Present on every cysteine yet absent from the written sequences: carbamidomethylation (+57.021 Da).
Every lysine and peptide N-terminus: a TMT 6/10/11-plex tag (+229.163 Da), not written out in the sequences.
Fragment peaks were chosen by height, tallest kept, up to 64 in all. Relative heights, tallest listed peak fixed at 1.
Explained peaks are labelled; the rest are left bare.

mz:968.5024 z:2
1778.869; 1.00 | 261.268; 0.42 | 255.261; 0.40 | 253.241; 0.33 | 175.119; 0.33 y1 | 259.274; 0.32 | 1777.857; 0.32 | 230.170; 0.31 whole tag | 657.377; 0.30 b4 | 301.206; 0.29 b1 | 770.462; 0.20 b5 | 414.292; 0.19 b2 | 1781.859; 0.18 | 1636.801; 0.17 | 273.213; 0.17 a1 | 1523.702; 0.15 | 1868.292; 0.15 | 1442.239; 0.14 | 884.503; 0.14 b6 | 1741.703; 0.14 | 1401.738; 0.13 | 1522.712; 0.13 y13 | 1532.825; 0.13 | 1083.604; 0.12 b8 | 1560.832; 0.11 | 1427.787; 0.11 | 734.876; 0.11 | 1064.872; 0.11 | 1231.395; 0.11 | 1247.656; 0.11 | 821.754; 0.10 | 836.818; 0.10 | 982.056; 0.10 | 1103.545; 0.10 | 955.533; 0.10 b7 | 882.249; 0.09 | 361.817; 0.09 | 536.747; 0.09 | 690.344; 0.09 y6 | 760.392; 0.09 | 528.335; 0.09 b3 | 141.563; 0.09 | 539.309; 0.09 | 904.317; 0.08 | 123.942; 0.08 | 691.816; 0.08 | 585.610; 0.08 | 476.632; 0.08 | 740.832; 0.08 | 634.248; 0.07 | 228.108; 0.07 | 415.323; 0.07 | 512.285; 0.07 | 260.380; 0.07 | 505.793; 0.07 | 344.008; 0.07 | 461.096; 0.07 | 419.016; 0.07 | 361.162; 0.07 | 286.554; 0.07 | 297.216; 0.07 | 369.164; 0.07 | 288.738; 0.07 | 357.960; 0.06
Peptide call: AINELNAQYATEVDR (very strong, 99%)
Molecular formula: C80[13C]4H135N22[15N]O29
Monoisotopic mass: 1934.9901 Da
Mass error: +0.1 ppm
Explained intensity: 26%
Species: Mytilus galloprovincialis
Precursor neutral mass: 1934.990 Da

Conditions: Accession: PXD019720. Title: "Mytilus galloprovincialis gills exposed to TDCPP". The sample analysed here came from Mytilus galloprovincialis. Digestion was done with trypsin. MS/MS acquired on LTQ Orbitrap Elite.